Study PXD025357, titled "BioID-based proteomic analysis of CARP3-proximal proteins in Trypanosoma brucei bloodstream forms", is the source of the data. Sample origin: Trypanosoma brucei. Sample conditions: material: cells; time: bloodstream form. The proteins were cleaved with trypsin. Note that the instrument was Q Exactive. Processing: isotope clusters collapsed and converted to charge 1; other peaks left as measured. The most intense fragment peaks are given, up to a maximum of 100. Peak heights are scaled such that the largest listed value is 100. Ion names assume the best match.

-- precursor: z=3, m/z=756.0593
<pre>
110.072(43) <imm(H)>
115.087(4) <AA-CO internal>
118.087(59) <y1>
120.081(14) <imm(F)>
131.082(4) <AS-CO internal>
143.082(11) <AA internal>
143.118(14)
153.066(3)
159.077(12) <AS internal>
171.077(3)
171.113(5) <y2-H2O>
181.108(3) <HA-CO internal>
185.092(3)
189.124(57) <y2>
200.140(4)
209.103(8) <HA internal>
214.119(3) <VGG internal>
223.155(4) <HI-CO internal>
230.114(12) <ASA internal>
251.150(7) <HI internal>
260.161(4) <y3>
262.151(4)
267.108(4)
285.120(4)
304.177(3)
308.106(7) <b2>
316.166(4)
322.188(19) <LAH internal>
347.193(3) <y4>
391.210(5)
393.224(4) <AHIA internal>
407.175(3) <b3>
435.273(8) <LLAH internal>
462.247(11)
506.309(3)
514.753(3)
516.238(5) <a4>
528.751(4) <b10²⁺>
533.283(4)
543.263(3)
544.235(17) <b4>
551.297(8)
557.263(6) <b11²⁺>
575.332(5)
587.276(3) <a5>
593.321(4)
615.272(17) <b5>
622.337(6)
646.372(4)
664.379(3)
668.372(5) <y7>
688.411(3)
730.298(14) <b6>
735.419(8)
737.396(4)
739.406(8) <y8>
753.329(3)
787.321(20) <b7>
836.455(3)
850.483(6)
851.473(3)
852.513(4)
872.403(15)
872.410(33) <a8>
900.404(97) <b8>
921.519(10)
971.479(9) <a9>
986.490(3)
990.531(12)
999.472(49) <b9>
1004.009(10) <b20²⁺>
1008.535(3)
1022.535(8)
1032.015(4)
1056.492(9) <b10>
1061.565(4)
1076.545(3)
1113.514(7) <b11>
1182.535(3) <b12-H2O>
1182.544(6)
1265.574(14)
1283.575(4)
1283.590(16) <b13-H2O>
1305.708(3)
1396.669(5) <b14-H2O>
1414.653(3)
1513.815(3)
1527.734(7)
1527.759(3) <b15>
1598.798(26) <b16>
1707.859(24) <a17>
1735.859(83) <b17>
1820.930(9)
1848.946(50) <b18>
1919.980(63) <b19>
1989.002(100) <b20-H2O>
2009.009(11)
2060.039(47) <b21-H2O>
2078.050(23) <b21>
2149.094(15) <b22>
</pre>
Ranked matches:
* FC[+57.0215]VHADGIVGGSTLLAHIASAAV: firm
Theoretical neutral mass: 2265.1576 Da
Explained intensity: 80%
Protein: 3-methylcrotonyl-CoA carboxylase, putative (Tb08.10K10.840, Q57YQ4)
Residues: 656-678
Residues the ladder does not order: F1-C2, S12-L15